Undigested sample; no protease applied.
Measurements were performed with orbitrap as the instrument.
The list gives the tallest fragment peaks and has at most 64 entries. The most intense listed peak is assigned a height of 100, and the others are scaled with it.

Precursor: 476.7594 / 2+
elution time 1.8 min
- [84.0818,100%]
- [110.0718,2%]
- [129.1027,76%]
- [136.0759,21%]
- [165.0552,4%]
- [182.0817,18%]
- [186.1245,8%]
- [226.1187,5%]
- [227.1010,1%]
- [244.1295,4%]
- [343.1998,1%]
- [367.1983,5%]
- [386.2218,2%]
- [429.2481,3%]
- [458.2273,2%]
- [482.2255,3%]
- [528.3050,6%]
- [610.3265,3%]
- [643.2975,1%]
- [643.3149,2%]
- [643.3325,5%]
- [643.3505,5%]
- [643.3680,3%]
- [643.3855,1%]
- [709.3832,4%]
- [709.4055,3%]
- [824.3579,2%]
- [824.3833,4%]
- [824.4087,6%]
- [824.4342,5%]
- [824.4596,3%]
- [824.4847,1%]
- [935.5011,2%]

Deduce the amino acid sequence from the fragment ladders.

Precursor m/z = 476.7594, charge = 2+, neutral mass = 951.504 Da.

y series from the C-terminal end, starting value H2O + H+ (19.018):
y1 182.0817: +163.0639 = Y
y3 367.1983: +185.1166 = a gap, perhaps G + K
y4 482.2255: +115.0272 = D
y5 610.3265: +128.1010 = K
y6 709.3832: +99.0567 = V
y7 824.4087: +115.0255 = D
Remaining mass between the last y ion and MH+: 128.10 = K

b ions read from the N-terminal end; the starting point is a proton (1.007):
b2 244.1295: +243.1222 = a gap, perhaps D + K, or R + S
b3 343.1998: +99.0703 = V
b? 643.3325: +300.1327 = a gap, perhaps H + Y, or N + W
Going from the last b ion to the whole peptide (MH+ minus water): 291.17 = a gap, perhaps K + Y

The complement of y 367.1983 lies 57.01 from b 643.3325: G
The complement of y 182.0817 lies 128.10 from b 643.3325: K

The sequence assigned to this spectrum is KDVKDGKY, and its computed mass is 951.503 Da.

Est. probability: 99%
Ion assignments:
  182.0817 y1
  367.1983 y3
  482.2255 y4
  610.3265 y5
  709.3832 y6
  824.4087 y7
  244.1295 b2
  343.1998 b3
  643.3325 b6
  386.2218 b7^2+
  226.1187 b2-18
  227.1010 b2-17
  429.2481 internal-KDGK
  458.2273 internal-DVKD
  84.0818 Imm-K-17
  136.0759 Imm-Y